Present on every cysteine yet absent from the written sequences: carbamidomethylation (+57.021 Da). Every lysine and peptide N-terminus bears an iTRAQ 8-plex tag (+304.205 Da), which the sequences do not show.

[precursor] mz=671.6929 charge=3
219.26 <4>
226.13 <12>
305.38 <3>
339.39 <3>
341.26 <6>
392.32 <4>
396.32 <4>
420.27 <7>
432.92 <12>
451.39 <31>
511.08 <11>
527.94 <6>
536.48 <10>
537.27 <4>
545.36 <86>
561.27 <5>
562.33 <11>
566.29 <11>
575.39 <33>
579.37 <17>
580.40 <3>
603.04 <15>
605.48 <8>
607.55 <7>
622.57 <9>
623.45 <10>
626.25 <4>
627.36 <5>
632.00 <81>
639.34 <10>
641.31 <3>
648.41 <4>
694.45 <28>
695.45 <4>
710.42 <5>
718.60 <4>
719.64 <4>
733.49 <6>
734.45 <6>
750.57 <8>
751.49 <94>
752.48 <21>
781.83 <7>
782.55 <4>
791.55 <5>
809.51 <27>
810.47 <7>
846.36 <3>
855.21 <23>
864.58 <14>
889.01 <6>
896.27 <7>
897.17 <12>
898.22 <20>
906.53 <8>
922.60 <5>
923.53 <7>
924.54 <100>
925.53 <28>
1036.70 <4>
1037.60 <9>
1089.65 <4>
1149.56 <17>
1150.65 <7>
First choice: SSSGSVDPQLGDQK (secure)
Calculated mass: 2012.0636 Da; Cleavages seen: 11 of 13; Source protein: Voltage-dependent T-type calcium channel subunit alpha-1H (Cacna1h, Q9EQ60); Residues: 1103-1116
Peak annotations: 451.39: y1 +K | 226.13: y1^2+ | 579.37: y2 +Q | 694.45: y3 +D | 751.49: y4 +G | 864.58: y5 +L | 432.92: y5^2+ | 1089.65: y7 +PQ | 545.36: y7^2+ | 603.04: y8^2+ +D | 392.32: b1 +S | 566.29: b3 +SS | 623.45: b4 +G | 710.42: b5 +S | 809.51: b6 +V | 924.54: b7 +D | 1149.56: b9 +PQ | 575.39: b9^2+ | 632.00: b10^2+ +L | 562.33: y2-NH3 | 733.49: y4-H2O | 734.45: y4-NH3 | 536.48: y7-H2O^2+ | 605.48: b4-H2O | 791.55: b6-H2O | 906.53: b7-H2O | 580.40: y2 13C | 695.45: y3 13C | 752.48: y4 13C | 810.47: b6 13C | 925.53: b7 13C | 1150.65: b9 13C

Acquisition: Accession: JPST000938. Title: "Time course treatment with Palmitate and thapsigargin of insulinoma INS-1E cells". Taxonomy: Rattus rattus. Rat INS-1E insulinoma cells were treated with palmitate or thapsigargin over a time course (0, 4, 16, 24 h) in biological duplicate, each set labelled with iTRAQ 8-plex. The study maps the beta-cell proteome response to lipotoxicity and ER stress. Digestion enzyme: trypsin. Note that the data were acquired on LTQ Orbitrap Velos with CID fragmentation. The fragment scans are low resolution (about ±0.5 m/z).